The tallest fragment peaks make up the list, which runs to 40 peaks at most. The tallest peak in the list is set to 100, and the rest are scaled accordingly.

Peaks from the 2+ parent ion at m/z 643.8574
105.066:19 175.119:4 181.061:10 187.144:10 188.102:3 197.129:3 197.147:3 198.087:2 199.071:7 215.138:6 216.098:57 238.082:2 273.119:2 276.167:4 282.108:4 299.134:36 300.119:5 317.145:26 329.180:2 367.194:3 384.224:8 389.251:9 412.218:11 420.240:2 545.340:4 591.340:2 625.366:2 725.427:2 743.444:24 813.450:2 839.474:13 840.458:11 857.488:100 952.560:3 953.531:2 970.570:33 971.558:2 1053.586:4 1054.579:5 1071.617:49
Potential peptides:
  SQTINTPGVITR - 99%
Molecular formula: C54H95N17O19
Monoisotopic mass: 1285.6990 Da
Error: +1.0 ppm
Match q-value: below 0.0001
Protein match: Histone deacetylase interacting domain-containing protein (SMACR_05784, A0A8S8ZG17)
Position in protein: 259-270
Observed mass: 1285.700 Da
Fragment annotation:
y1+	175.12
y2+	276.17
y3+	389.25
y5+	545.34
y7+	743.44
y8+	857.49
y9+	970.57
y10+	1071.62
b2+	216.10
b3+	317.15
y6-NH3+	625.37
y7-H2O+	725.43
y8-H2O+	839.47
y8-NH3+	840.46
y8-H2O++	420.24
y9-H2O+	952.56
y11-H2O++	591.34
b2-H2O+	198.09
b2-NH3+	199.07
b3-H2O+	299.13
b3-NH3+	300.12
b4-H2O+	412.22
a2+	188.10
internal TI-CO	187.14
internal TI-H2O	197.13
internal TI	215.14
internal TIN	329.18

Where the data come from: Organism of origin: Sordaria macrospora. The proteins had been digested by trypsin.